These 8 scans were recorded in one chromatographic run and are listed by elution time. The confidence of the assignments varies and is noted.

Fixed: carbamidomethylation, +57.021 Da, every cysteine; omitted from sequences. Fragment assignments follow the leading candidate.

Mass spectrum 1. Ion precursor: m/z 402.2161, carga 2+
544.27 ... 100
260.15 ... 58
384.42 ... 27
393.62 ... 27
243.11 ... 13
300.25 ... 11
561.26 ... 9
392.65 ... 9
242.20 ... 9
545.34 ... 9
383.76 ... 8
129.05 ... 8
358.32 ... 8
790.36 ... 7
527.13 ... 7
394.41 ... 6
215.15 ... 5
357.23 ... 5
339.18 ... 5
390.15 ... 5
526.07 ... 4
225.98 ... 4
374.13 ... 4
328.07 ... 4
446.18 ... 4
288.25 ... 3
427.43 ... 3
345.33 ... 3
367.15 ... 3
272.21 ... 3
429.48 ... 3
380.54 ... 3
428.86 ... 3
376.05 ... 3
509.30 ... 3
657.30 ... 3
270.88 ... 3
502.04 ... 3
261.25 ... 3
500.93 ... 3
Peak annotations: 129.05: y1-H2O+, 215.15: a2+, 242.20: y2-H2O+, 243.11: b2+, 260.15: y2+, 345.33: y6++, 357.23: y3-H2O+, 446.18: y4+, 527.13: b5-NH3+, 544.27: b5+, 545.34: b5+ 13C, 561.26: y5+, 657.30: b6+
Shortlist:
* NKDADIK	95%
Modifications: none; Formula: C33H58N10O13; Organism: Trichonephila clavipes

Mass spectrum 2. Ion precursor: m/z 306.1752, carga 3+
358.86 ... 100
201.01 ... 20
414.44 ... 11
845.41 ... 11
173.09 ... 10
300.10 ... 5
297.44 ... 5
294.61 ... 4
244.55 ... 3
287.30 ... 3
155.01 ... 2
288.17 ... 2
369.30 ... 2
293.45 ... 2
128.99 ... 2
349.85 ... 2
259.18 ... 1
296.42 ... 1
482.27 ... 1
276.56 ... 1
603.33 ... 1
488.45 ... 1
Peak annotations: 173.09: a2+, 201.01: b2+, 244.55: y4++, 300.10: precursor-H2O+++, 358.86: y6++, 414.44: y7-H2O++, 603.33: y5+, 845.41: y7+
Shortlist:
* AEIDNVKK	85%
* something unlisted	15%
Modifications: none; Formula: C39H69N11O14; Organism: Homo sapiens

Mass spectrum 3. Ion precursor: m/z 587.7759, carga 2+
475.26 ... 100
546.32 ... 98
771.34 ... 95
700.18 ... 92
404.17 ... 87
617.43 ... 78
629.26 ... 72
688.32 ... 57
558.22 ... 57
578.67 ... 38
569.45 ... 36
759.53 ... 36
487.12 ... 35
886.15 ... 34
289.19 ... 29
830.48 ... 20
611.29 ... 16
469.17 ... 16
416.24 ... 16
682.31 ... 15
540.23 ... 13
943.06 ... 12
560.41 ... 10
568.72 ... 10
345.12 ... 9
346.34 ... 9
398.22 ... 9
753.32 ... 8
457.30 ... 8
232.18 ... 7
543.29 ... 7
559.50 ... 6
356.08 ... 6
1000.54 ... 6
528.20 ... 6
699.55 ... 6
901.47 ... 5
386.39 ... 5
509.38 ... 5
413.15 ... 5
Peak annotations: 289.19: y2+, 528.20: y4-H2O+, 540.23: b4-H2O+, 546.32: y4+, 558.22: b4+, 578.67: precursor-H2O++, 611.29: b5-H2O+, 617.43: y5+, 629.26: b5+, 1000.54: b8+
Shortlist:
* FCHLAQENR	55%
* something unlisted	45%

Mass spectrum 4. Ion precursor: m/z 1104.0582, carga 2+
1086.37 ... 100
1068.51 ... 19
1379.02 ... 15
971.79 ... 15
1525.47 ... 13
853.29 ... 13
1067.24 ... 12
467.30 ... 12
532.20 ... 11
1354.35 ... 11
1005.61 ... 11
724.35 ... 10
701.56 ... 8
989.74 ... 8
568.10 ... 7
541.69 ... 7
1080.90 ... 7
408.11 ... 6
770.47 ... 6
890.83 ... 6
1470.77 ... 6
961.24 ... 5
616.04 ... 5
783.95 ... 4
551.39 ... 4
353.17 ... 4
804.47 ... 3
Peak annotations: none
Shortlist: no confident match

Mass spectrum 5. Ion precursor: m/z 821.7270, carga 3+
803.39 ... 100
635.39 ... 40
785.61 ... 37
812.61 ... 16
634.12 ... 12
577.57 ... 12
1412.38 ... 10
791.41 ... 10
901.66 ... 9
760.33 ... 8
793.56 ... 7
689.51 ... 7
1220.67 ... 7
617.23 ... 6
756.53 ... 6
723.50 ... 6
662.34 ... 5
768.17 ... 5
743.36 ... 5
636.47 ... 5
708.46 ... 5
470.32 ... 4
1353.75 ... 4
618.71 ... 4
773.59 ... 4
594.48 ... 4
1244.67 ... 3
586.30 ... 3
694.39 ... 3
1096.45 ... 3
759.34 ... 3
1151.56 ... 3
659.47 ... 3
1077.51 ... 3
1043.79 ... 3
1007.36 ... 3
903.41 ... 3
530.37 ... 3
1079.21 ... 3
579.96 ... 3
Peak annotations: none
Shortlist: not identified

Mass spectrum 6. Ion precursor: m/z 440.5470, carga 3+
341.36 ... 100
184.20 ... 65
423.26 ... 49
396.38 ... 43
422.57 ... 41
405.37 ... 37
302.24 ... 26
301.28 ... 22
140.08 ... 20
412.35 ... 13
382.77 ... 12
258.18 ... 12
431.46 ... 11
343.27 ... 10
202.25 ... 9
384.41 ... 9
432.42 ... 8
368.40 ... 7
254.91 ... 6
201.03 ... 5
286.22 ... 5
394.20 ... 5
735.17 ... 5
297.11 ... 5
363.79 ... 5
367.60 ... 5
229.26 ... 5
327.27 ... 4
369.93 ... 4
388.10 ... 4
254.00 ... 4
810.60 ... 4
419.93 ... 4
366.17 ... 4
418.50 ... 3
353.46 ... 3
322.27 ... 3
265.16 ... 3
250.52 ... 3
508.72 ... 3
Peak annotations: none
Shortlist: unidentified

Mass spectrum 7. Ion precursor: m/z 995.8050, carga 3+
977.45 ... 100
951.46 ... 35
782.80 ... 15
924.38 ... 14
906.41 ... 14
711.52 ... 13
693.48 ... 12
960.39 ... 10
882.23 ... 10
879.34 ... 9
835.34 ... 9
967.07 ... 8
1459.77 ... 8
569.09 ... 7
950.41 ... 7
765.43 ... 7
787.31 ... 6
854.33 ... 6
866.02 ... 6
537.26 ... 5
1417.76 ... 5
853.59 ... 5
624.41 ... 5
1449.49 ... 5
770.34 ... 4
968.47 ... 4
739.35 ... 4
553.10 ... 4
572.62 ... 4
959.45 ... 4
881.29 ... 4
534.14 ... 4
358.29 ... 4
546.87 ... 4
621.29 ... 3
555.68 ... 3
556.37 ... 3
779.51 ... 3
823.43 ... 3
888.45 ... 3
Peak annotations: none
Shortlist: not identified

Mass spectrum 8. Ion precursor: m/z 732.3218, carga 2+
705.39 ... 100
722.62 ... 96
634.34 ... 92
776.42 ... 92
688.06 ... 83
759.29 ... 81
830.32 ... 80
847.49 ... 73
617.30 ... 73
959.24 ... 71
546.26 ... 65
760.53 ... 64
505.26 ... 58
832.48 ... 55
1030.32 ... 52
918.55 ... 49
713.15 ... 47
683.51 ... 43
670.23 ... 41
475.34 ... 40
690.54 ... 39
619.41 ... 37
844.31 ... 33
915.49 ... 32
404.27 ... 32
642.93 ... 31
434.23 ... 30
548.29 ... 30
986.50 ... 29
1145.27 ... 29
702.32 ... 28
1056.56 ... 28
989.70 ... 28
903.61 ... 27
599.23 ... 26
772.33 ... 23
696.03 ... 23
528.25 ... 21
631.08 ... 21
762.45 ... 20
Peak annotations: none
Shortlist: no reliable match

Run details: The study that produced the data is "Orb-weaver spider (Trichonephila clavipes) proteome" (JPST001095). Species of origin: Trichonephila clavipes. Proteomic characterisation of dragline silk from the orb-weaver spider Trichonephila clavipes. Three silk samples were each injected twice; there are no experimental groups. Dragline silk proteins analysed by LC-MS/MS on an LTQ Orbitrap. Protein digestion was performed with trypsin. The measurements were made on LTQ Orbitrap. Fragment tolerance: 0.5 m/z.